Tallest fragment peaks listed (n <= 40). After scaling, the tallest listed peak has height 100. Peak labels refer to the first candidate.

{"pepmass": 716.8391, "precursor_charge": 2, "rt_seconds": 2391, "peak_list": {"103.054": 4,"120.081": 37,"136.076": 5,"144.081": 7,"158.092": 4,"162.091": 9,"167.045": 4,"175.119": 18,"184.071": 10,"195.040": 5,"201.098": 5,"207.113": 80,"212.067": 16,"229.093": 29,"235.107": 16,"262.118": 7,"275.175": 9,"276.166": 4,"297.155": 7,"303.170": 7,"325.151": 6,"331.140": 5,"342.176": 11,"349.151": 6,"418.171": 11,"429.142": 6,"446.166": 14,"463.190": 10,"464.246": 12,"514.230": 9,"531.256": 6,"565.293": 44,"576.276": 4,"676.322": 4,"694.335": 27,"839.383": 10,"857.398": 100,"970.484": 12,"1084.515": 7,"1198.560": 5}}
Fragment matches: y7 857.398 | a2 207.113 | y5 565.293 | Imm-F 120.081 | NN internal 229.093 | y6 694.335 | y1 175.119 | b2 235.107 | b4-NH3 446.166 | y8 970.484 | y4 464.246 | NNI internal 342.176 | y7-H2O 839.383 | b4 463.190 | y9 1084.515 | FN internal 262.118 | b3 349.151 | Imm-Y 136.076 | b3-H2O 331.140 | NN-CO internal 201.098 | y10 1198.560 | y1-NH3 158.092 | b5 576.276 | y6-H2O 676.322 | y2 276.166
Candidate sequences: {"SFNNIYETSTTR": 0.99}
Modifications: none; Calculated mass: 1431.6630 Da; Precursor mass error: +0.4 ppm; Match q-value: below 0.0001; Protein match: Glutamate dehydrogenase (gudB, A0A0B6AD81); Residues: 389-400; Neutral mass: 1431.664 Da; Residues whose order the peaks leave open: S1-F2, S9-T10

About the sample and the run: Origin (species): Priestia megaterium NBRC 15308 = ATCC 14581. Sample conditions: strain: NBRC 15308 (ATCC 14581). Protein digestion was performed with trypsin. Acquisition was done on Q Exactive.